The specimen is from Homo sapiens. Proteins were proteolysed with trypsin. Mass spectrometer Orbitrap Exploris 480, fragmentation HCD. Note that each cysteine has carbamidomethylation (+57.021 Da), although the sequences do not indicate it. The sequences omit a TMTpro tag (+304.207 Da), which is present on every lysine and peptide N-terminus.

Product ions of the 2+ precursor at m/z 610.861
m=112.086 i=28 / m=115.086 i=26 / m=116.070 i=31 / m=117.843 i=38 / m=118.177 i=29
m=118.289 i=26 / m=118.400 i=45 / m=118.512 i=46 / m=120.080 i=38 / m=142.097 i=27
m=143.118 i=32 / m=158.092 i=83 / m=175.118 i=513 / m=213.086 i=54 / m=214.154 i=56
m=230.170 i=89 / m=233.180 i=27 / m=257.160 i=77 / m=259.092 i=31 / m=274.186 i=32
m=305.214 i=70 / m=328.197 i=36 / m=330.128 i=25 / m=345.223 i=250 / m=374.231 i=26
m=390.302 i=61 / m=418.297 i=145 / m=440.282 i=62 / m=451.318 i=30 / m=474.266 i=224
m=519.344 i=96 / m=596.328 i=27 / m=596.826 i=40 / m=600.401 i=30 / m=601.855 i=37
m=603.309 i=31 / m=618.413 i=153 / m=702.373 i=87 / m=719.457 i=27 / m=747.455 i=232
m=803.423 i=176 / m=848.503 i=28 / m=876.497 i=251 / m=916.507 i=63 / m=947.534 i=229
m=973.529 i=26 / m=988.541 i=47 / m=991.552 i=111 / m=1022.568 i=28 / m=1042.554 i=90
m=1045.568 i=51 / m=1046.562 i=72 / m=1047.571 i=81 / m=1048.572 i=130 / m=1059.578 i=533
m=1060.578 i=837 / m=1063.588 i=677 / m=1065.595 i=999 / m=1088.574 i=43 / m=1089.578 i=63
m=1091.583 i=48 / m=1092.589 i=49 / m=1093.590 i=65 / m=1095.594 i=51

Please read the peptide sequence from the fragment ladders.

A neutral mass of 1219.707 Da follows from the precursor at m/z 610.861 with charge 2+.

y series, C-terminal end first, starting from the mass of water plus a proton (19.018):
y1 175.118: +156.100 = R
y2 274.186: +99.068 = V
y3 345.223: +71.037 = A
y4 474.266: +129.043 = E
y5 603.309: +129.043 = E
y6 702.373: +99.064 = V
y7 803.423: +101.050 = T
What is left from the last y ion to MH+: 417.29 = L/I with the terminal +304.21

b ladder, starting at 1.007 for a proton, read from the N-terminus:
b1 418.297: +417.290 = L/I with the terminal +304.21
b2 519.344: +101.047 = T
b3 618.413: +99.069 = V
b4 747.455: +129.042 = E
b5 876.497: +129.042 = E
b6 947.534: +71.037 = A
MH+ minus water minus the last b ion: 255.17 = a gap, perhaps R + V

Sequence matched: LTVEEAVR (theoretical mass 1219.710 Da). The steps do not tell L from I, so the letters chosen there are not shown by the ladders.

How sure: very strong
Marked peaks:
  175.118 y1
  876.497 b5
  345.223 y3
  747.455 b4
  947.534 b6
  474.266 y4
  803.423 y7
  618.413 b3
  418.297 b1
  519.344 b2
  702.373 y6
  158.092 y1-NH3
  257.160 y2-NH3
  305.214 cleaved tag
  390.302 a1
  601.855 parent-H2O(2+)
  328.197 y3-NH3
  274.186 y2
  603.309 y5
  600.401 b3-H2O
  848.503 a5
  112.086 immonium R-NH3
  719.457 a4
  330.128 internal EEA